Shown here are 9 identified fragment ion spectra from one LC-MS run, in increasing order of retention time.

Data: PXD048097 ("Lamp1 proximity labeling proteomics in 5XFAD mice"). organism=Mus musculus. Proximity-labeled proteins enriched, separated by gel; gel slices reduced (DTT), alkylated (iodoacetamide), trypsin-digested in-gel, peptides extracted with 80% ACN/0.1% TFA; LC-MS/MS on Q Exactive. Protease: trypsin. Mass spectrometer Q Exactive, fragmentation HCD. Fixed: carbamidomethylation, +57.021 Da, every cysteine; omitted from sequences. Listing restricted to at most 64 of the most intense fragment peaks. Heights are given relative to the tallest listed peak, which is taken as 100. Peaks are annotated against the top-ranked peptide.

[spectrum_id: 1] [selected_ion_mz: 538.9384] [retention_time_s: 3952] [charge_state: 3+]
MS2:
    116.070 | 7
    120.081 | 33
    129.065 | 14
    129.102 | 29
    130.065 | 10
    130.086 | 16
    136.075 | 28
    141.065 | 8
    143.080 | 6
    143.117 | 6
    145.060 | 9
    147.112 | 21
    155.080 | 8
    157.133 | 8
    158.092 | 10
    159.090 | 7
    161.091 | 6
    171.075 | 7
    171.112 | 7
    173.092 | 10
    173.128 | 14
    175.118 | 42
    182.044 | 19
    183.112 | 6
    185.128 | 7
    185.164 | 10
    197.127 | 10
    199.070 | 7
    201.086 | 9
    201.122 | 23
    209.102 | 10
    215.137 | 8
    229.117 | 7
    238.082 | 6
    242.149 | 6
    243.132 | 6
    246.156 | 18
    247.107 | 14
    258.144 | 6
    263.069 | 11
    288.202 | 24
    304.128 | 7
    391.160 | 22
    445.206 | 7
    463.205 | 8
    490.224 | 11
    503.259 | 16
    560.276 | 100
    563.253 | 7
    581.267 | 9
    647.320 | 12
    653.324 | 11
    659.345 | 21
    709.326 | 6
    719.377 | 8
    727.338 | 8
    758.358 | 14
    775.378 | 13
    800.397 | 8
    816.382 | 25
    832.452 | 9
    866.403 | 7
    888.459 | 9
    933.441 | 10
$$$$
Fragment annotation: 147.112 = y1+ +K, 647.320 = y5+, 775.378 = y6+ +Q, 888.459 = y7+ +L, 653.324 = y11++, 209.102 = b2+ +AH, 727.338 = b7+, 129.102 = y1-H2O+, 130.086 = y1-NH3+, 258.144 = y2-H2O+, 130.065 = y2-NH3++, 758.358 = y6-NH3+, 581.267 = b6-H2O+, 709.326 = b7-H2O+
Proposed sequence: AHTSTTQLQEELEK
Estimated probability: 0.90
Close rivals: none
Mods: none
Calculated monoisotopic mass: 1613.7897 Da
Precursor mass error: +2.3 ppm

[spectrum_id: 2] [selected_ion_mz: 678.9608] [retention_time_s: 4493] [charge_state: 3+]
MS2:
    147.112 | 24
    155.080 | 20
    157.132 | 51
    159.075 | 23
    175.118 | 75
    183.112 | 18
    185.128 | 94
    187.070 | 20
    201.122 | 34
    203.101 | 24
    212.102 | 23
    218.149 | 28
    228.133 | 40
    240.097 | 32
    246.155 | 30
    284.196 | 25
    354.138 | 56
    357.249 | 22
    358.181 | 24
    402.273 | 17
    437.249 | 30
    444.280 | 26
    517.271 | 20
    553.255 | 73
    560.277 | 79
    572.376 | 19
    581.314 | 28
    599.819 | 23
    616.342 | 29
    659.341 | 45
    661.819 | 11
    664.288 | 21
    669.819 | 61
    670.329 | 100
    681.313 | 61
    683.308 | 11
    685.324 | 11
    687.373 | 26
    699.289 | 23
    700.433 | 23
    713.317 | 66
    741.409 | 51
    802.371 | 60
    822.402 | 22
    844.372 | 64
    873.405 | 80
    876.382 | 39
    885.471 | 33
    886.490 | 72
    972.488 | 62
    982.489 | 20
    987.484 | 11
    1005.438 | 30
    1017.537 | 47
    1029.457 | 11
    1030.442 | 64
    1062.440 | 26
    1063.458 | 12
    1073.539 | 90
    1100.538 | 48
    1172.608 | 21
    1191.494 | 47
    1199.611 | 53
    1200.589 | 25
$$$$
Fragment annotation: 175.118 = y1+ +R, 246.155 = y2+ +A, 553.255 = y4+ +CF, 681.313 = y5+ +Q, 844.372 = y6+ +Y, 1030.442 = y8+ +GE, 358.181 = b4+, 713.317 = b7+ +PEE, 876.382 = b8+ +Y, 1005.438 = b9+ +E, 1062.440 = b10+ +G, 1191.494 = b11+ +E, 664.288 = y5-NH3+, 685.324 = a7+
Proposed sequence: SGGRPEEYEGEYQCFAR
Estimated probability: 0.99
Close rivals: none
Mods: only the fixed ones
Calculated monoisotopic mass: 2033.8538 Da
Precursor mass error: +3.3 ppm

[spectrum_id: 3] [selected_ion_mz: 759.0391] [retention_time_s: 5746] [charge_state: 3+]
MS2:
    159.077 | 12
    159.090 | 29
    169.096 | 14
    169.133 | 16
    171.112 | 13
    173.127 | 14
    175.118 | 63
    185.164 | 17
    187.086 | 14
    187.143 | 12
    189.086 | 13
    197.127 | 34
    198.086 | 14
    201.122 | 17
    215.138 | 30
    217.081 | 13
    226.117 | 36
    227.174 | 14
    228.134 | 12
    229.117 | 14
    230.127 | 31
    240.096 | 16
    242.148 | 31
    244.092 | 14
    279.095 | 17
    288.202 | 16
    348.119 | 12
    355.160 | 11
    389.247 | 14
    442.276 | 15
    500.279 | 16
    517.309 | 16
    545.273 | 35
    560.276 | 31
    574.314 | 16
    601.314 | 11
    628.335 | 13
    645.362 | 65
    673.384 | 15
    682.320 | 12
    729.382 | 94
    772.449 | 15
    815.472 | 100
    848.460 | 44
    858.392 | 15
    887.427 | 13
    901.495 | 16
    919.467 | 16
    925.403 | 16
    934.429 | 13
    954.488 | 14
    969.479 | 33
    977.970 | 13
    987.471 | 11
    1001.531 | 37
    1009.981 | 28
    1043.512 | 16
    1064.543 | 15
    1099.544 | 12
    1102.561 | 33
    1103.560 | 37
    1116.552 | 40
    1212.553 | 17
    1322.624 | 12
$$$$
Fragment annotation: 175.118 = y1+ +R, 288.202 = y2+ +L, 389.247 = y3+ +T, 517.309 = y4+ +Q, 645.362 = y5+ +Q, 815.472 = y7+ +GL, 1001.531 = y9+ +GE, 1116.552 = y10+ +D, 242.148 = b2+ +LQ, 500.279 = y4-NH3+, 628.335 = y5-NH3+, 1099.544 = y10-NH3+, 244.092 = int GEG
Proposed sequence: LQEQTTLDTEDGEGLQQTLR
Estimated probability: 0.90
Close rivals: none
Mods: none
Calculated monoisotopic mass: 2274.0975 Da
Precursor mass error: -0.9 ppm

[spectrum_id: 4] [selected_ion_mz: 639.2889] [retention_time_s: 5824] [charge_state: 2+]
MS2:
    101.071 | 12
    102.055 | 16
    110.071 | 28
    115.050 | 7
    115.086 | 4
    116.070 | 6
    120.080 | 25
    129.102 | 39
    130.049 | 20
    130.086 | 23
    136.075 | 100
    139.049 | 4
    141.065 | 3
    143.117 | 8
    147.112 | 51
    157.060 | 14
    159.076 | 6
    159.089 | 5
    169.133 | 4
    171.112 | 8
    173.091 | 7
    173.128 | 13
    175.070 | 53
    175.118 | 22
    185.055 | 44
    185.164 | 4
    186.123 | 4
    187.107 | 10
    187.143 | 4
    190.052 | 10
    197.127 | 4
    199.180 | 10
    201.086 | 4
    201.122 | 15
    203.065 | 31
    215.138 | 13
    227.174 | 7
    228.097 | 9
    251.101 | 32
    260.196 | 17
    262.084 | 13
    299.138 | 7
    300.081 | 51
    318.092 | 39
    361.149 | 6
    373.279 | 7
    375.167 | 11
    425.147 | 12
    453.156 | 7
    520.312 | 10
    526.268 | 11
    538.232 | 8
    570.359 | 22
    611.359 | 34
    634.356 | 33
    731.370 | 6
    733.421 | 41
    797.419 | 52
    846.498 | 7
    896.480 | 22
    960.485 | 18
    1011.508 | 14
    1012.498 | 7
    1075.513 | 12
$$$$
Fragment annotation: 147.112 = y1+ +K, 260.196 = y2+ +L, 373.279 = y3+ +L, 520.312 = y4+ +M(+15.99), 634.356 = y5+ +N, 797.419 = y6+ +Y, 960.485 = y7+ +Y, 1075.513 = y8+ +D, 203.065 = b2+ +DS, 318.092 = b3+ +D, 129.102 = y1-H2O+, 130.086 = y1-NH3+, 570.359 = y5-CH4SO+, 733.421 = y6-CH4SO+, 896.480 = y7-CH4SO+, 1011.508 = y8-CH4SO+, 185.055 = b2-H2O+, 300.081 = b3-H2O+, 175.070 = a2+, 199.180 = int LL-CO, 227.174 = int LL, 262.084 = int NM(+15.99), 375.167 = int NM(+15.99)L, 425.147 = int YNM(+15.99), 538.232 = int YNM(+15.99)L, 136.075 = imm. Y
Proposed sequence: DSDYYNM(+15.99)LLK
Estimated probability: 0.99
Close rivals: none
Mods: oxidation on M7
Calculated monoisotopic mass: 1276.5646 Da
Precursor mass error: -1.0 ppm

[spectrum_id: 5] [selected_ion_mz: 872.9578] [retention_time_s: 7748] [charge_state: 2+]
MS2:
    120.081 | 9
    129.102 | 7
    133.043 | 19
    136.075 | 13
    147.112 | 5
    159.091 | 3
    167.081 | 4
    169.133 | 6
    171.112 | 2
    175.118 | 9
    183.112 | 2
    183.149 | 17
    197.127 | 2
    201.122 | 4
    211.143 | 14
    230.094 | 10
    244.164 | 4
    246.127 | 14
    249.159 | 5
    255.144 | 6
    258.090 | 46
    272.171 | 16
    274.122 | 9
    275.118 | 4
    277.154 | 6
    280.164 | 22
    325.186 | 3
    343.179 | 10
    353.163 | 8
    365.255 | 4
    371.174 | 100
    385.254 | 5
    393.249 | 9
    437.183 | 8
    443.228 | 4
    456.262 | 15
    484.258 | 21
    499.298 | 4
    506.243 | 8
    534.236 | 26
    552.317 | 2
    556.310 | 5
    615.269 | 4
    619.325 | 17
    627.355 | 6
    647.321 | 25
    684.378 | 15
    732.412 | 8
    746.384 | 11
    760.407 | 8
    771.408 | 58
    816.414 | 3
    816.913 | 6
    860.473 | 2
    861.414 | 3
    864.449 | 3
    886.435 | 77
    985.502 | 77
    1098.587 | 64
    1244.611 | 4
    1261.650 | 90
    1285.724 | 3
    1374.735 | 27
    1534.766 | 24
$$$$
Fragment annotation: 175.118 = y1+ +R, 272.171 = y2+ +P, 385.254 = y3+ +L, 499.298 = y4+ +N, 627.355 = y6+ +GA, 684.378 = y7+ +G, 771.408 = y8+ +S, 886.435 = y9+ +D, 985.502 = y10+ +V, 1098.587 = y11+ +L, 1261.650 = y12+ +Y, 1374.735 = y13+ +I, 1534.766 = y14+ +C, 816.414 = y15++ +P, 211.143 = b2+ +LP, 371.174 = b3+ +C, 484.258 = b4+ +I, 647.321 = b5+ +Y, 760.407 = b6+ +L, 255.144 = y2-NH3+, 353.163 = b3-H2O+, 183.149 = a2+, 343.179 = a3+, 456.262 = a4+, 619.325 = a5+, 732.412 = a6+, 864.449 = precursor-NH3++, 230.094 = int PC-CO, 246.127 = int CI-CO, 249.159 = int IY-CO, 258.090 = int PC, 274.122 = int CI, 277.154 = int IY, 325.186 = int NLP, 437.183 = int CIY, 534.236 = int PCIY, 746.384 = int PCIYLV, 133.043 = imm. C(cam), 136.075 = imm. Y, 816.913 = y15++ isotope
Proposed sequence: LPCIYLVDSGGANLPR
Estimated probability: 0.99
Close rivals: none
Mods: only the fixed ones
Calculated monoisotopic mass: 1743.8978 Da
Precursor mass error: +1.9 ppm

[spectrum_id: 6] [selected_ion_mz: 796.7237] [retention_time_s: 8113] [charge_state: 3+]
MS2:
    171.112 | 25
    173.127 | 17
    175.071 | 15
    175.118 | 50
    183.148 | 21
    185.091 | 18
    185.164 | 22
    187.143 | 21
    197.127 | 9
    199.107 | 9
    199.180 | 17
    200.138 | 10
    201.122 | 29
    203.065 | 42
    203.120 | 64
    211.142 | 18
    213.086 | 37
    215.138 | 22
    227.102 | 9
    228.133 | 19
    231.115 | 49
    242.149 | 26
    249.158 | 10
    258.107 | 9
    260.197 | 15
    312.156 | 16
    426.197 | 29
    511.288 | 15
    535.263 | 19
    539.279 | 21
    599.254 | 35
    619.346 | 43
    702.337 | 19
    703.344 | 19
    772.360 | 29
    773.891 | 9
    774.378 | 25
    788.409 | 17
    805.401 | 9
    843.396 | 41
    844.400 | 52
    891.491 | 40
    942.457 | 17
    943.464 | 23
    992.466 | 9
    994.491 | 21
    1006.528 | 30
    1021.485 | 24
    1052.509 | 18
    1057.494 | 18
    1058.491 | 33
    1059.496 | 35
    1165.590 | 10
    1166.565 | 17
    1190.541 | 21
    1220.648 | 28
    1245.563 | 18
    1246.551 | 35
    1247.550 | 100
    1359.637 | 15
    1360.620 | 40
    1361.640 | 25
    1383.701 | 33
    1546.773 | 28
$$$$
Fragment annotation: 260.197 = y2+ +LK, 619.346 = y5+ +PDF, 891.491 = y8+ +GSK, 1006.528 = y9+ +D, 1220.648 = y11+ +TL, 1383.701 = y12+ +Y, 1546.773 = y13+ +Y, 773.891 = y13++, 203.065 = b2+ +SD, 175.071 = a2+
Proposed sequence: SDTPDVNIYYTLDGSKPDFLK
Estimated probability: 0.90
Close rivals: none
Mods: none
Calculated monoisotopic mass: 2387.1533 Da
Precursor mass error: -1.7 ppm

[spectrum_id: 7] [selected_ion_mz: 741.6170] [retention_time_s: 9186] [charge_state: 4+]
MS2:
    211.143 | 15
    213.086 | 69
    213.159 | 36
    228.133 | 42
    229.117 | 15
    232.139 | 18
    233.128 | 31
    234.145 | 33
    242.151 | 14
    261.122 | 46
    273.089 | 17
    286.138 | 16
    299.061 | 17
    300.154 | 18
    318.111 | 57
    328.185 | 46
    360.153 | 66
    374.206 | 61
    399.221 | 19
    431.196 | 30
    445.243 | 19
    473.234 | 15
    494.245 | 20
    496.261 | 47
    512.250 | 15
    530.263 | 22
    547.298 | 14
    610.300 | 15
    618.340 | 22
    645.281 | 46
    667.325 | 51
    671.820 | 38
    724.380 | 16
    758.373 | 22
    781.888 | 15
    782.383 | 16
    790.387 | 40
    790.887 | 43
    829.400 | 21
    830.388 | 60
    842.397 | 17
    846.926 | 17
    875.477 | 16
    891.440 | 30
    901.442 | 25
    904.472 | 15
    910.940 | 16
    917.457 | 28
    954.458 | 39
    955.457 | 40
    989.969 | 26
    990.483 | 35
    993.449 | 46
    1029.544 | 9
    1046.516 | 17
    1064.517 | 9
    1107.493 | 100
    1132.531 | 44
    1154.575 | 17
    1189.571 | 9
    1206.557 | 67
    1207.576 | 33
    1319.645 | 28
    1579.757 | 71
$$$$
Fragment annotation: 234.145 = y2+ +SK, 618.340 = y6+, 875.477 = y8+ +KE, 724.380 = y13++, 781.888 = y14++ +D, 910.940 = y16++ +EE, 954.458 = y17++ +S, 989.969 = y18++ +A, 1046.516 = y19++ +L, 1132.531 = y21++ +GD, 228.133 = b2+ +NL, 782.383 = y14++ isotope
Proposed sequence: NLPDFLGDLASEEDSIEKDKEEAAISK
Estimated probability: 0.90
Close rivals: none
Mods: none
Calculated monoisotopic mass: 2962.4295 Da
Precursor mass error: +3.2 ppm
Likely also present: VLDAMLPYLVNYYGNPHSR (3+, m/z 741.37): 213.159 = b2+, 328.185 = b3+, 399.221 = b4+, 496.261 = y4+, 530.263 = b5+, 610.300 = y5+, 667.325 = y6+, 830.388 = y7+, 993.449 = y8+, 1107.493 = y9+, 1206.557 = y10+, 1319.645 = y11+, 1579.757 = y13+

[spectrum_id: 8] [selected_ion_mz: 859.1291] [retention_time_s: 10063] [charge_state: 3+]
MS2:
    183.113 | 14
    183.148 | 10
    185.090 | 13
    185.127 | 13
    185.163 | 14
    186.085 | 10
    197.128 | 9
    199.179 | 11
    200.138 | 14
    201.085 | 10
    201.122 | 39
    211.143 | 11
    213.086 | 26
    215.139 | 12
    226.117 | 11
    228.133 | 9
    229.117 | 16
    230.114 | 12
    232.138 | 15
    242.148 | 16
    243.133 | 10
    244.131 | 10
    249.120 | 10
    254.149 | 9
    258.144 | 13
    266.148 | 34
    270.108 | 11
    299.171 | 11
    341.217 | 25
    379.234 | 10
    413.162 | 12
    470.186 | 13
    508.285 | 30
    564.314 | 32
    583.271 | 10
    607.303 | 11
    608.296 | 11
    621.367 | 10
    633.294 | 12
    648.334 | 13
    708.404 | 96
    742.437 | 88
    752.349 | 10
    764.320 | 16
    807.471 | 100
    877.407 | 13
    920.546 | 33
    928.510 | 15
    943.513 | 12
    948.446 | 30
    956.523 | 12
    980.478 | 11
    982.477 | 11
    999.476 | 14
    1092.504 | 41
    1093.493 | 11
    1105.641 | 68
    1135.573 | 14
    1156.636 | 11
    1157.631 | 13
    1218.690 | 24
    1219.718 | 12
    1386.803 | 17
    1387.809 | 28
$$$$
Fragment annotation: 232.138 = y2+ +GR, 508.285 = y4+ +YL, 621.367 = y5+ +L, 708.404 = y6+ +S, 807.471 = y7+ +V, 920.546 = y8+ +L, 1105.641 = y10+ +GQ, 1386.803 = y13+ +PAL, 742.437 = y14++ +P, 764.320 = b7+, 877.407 = b8+ +I, 1092.504 = b10+ +SQ, 183.113 = int IS-H2O, 185.090 = int PD-CO, 185.127 = int AL, 186.085 = int GQ, 201.085 = int AE, 201.122 = int IS, 213.086 = int PD, 215.139 = int EI-CO, 226.117 = int QP, 242.148 = int QL, 243.133 = int EI, 266.148 = int PPA, 270.108 = int GPD, 299.171 = int LGQ, 341.217 = int QLV, 379.234 = int PPAL, 413.162 = int PDAE, 564.314 = int PPALGQ, 1387.809 = y13+ isotope
Proposed sequence: FFGPDAEISQPPALGQLVSLYLGR
Estimated probability: 0.90
Close rivals: none
Mods: none
Calculated monoisotopic mass: 2574.3482 Da
Precursor mass error: +6.7 ppm

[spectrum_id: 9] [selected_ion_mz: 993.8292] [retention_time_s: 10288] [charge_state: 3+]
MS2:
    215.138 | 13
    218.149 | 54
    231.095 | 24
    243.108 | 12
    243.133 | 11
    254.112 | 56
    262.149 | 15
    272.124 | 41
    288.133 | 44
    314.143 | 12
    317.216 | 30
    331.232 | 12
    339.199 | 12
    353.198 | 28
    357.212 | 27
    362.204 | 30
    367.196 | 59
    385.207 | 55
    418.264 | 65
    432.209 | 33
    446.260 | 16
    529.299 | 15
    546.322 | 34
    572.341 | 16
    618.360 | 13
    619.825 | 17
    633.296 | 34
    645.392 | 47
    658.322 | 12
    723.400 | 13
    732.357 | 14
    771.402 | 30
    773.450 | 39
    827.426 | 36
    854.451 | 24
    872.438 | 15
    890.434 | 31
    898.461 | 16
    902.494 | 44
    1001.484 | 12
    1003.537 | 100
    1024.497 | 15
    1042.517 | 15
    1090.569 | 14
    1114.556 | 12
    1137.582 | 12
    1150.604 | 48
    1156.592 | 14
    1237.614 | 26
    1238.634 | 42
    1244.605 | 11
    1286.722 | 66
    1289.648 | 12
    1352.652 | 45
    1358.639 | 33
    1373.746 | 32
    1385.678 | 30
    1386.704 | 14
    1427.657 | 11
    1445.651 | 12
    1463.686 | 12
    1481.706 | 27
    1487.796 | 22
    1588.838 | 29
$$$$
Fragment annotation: 218.149 = y2+ +AK, 331.232 = y3+ +L, 418.264 = y4+ +S, 546.322 = y5+ +Q, 645.392 = y6+ +V, 773.450 = y7+ +Q, 902.494 = y8+ +E, 1003.537 = y9+ +T, 1150.604 = y10+ +F, 1352.652 = y12+ +DS, 1481.706 = y13+ +E, 272.124 = b3+ +SPS, 385.207 = b4+ +L, 827.426 = b8+, 898.461 = b9+ +A, 1042.517 = b11+ +GS, 1385.678 = b14+ +LTE, 529.299 = y5-NH3+, 1463.686 = y13-H2O+, 732.357 = y13-H2O++, 254.112 = b3-H2O+, 367.196 = b4-H2O+, 1024.497 = b11-H2O+, 1137.582 = b12-H2O+, 1238.634 = b13-H2O+, 357.212 = a4+, 215.138 = int LT, 231.095 = int TE, 243.133 = int EL
Proposed sequence: SPSLPPTFAGSLTELEDSFTEQVQSLAK
Estimated probability: 0.99
Close rivals: none
Mods: none
Calculated monoisotopic mass: 2978.4761 Da
Precursor mass error: -3.5 ppm